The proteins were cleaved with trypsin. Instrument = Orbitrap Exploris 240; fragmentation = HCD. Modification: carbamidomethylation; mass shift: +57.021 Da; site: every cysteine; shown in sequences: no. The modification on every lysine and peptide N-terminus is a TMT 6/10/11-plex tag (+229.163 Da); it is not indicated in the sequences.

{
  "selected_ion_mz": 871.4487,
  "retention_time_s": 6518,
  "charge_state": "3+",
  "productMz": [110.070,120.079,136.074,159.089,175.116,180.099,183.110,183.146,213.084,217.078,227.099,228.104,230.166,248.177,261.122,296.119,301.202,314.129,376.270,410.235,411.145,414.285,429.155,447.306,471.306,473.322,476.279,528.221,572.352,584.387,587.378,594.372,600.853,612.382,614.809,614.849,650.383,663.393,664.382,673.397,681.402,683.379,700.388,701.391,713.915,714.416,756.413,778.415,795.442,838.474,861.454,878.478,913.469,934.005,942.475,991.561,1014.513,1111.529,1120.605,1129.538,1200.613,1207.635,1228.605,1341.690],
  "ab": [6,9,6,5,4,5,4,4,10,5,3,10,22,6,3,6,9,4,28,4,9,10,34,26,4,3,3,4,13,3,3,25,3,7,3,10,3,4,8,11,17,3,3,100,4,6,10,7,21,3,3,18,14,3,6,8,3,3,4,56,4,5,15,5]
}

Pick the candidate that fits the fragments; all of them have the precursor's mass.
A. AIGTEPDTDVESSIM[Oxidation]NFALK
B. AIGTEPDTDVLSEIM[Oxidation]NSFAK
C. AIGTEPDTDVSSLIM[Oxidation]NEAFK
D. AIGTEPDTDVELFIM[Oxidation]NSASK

Option B: AIGTEPDTDVLSEIM[Oxidation]NSFAK.

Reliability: 0.90
Fragment ions:
376.270 y1
447.306 y2
594.372 y3
681.402 y4
795.442 y5
942.475 y6
301.202 b1
414.285 b2
471.306 b3
572.352 b4
701.391 b5
913.469 b7
1014.513 b8
1129.538 b9
1228.605 b10
1341.690 b11
663.393 y4-H2O
664.382 y4-NH3
778.415 y5-NH3
878.478 y6-CH4SO
991.561 y7-CH4SO
1120.605 y8-CH4SO
1207.635 y9-CH4SO
683.379 b5-H2O
1111.529 b9-H2O
673.397 a5
1200.613 a10
213.084 int(PD)
217.078 int(DT)
227.099 int(EP)
261.122 int(IM[Oxidation])
296.119 int(PDT-H2O)
314.129 int(PDT)
429.155 int(PDTD)
528.221 int(PDTDV)
120.079 F immonium
230.166 tag ion